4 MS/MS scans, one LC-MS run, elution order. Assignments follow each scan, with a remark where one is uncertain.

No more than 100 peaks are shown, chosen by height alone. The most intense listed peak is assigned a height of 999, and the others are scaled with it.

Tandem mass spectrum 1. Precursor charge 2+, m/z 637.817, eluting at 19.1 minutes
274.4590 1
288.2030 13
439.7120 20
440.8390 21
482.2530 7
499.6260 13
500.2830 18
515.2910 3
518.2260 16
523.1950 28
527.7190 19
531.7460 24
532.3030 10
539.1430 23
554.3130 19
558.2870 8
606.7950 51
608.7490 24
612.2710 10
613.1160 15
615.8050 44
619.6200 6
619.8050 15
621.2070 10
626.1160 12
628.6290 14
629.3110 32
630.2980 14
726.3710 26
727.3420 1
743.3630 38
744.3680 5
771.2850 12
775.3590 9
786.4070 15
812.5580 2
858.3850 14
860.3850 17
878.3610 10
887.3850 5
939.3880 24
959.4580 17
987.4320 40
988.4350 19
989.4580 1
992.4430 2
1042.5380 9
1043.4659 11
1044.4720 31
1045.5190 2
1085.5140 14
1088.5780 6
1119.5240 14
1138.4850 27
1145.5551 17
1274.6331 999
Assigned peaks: 288.2030 y2 +LR, 775.3590 y6, 500.2830 b4, 743.3630 b6 +QD, 858.3850 b7 +D, 987.4320 b8 +E, 887.3850 y7-17, 1043.4659 y8-17, 629.3110 p-17^2, 1274.6331 p, 744.3680 b6+i, 988.4350 b8+i
Likeliest peptide: TLREQDDELR (0.90)
Modified residues: none | Elemental formula: C51H87N17O21

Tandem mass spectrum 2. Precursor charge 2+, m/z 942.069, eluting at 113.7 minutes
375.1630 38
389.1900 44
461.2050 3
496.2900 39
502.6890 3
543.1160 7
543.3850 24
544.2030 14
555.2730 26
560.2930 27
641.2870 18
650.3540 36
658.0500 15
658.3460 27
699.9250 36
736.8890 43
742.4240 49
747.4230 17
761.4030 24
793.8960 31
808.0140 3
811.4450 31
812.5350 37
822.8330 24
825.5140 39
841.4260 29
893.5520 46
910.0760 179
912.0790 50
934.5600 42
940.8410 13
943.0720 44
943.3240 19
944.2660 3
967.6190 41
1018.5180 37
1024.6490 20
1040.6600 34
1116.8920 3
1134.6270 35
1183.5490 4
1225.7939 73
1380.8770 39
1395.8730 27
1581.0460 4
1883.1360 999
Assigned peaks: 1040.6600 y9, 1225.7939 y11 +GK, 1395.8730 y13 +AV, 375.1630 b4, 747.4230 b15-17^2, 910.0760 p-64^2, 1883.1360 p
Likeliest peptide: VAGM[Oxidation]LAVGKEVNLVLLLK (0.60) or none of these (0.40)

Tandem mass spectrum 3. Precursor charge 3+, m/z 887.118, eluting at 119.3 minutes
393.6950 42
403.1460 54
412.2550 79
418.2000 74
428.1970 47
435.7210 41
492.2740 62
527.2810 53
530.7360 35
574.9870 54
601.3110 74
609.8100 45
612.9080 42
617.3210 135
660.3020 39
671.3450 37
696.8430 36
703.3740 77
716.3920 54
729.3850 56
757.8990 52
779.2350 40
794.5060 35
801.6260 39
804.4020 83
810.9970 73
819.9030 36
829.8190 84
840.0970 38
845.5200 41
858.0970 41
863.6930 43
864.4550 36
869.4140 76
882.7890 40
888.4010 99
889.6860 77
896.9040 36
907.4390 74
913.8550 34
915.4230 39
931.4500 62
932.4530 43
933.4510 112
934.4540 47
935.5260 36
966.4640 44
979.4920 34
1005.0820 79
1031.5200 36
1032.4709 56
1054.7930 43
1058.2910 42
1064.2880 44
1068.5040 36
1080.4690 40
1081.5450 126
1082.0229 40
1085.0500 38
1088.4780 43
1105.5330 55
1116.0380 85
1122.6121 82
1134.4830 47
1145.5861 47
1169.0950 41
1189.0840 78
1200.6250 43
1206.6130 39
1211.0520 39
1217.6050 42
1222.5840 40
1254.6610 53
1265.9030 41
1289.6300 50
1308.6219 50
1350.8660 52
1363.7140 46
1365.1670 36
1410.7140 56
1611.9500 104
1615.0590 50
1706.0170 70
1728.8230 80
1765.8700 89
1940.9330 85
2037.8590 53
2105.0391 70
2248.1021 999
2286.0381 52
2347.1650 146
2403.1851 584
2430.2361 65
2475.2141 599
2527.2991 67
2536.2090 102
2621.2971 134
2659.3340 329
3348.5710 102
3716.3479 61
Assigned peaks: 418.2000 y4, 617.3210 y6 +AK, 1031.5200 y9 +VEW, 2248.1021 y20, 2347.1650 y21 +V, 2475.2141 y23 +AG, 412.2550 b5, 703.3740 b8 +SGF, 757.8990 b15^2, 864.4550 b17^2 +NV, 2527.2991 b24, 393.6950 y7-17^2, 915.4230 y8-17, 1116.0380 y20-17^2, 2659.3340 p
Likeliest peptide: AIAGVSGFGYDHLILNVEWAKPSTN (0.90)
Modified residues: none | Elemental formula: C122H183N31O36

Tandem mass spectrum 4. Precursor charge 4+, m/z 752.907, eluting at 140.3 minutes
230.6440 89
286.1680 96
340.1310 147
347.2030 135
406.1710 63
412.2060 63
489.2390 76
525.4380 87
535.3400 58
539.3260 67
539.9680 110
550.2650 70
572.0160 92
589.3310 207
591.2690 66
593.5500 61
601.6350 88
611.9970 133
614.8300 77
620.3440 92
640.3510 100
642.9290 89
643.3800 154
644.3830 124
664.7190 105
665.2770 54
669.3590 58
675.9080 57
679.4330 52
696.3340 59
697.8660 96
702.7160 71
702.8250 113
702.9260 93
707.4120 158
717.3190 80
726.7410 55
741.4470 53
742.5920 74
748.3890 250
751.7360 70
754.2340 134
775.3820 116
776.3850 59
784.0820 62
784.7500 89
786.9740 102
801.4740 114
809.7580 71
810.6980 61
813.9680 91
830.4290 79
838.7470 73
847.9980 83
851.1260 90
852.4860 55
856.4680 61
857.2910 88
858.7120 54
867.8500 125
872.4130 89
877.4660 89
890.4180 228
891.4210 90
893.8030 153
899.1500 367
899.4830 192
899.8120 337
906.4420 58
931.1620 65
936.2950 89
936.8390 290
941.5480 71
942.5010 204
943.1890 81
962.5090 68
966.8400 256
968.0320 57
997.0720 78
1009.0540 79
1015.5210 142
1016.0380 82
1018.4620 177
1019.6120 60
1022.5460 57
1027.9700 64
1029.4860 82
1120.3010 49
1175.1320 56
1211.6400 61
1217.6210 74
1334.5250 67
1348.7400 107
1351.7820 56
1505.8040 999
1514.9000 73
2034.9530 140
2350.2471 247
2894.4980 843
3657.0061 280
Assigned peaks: 347.2030 y3 +ATR, 230.6440 y4^2 +L, 589.3310 y5 +E, 775.3820 y7 +DA, 890.4180 y8 +D, 1018.4620 y9 +Q, 591.2690 y10^2 +Y, 899.1500 y24^3, 852.4860 b8, 675.9080 b13^2, 572.0160 b16^3 +HLI, 1175.1320 b21^2, 286.1680 y5-18^2, 872.4130 y8-18, 696.3340 y12-17^2, 962.5090 y17-18^2, 748.3890 p-18^4, 776.3850 y7+i, 891.4210 y8+i, 899.4830 y24^3+i, 899.8120 y24^3+2i
Likeliest peptide: LAEPSQLLKSAIVHLINYQDDAELATR (0.90)
Modified residues: none | Elemental formula: C133H218N36O43

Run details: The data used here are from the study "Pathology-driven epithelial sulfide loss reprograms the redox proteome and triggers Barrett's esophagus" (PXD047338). The material is from Homo sapiens. Recorded for this sample: material: esophageal biopsy. Cleavage enzyme: trypsin. Acquisition instrument: timsTOF Pro 2.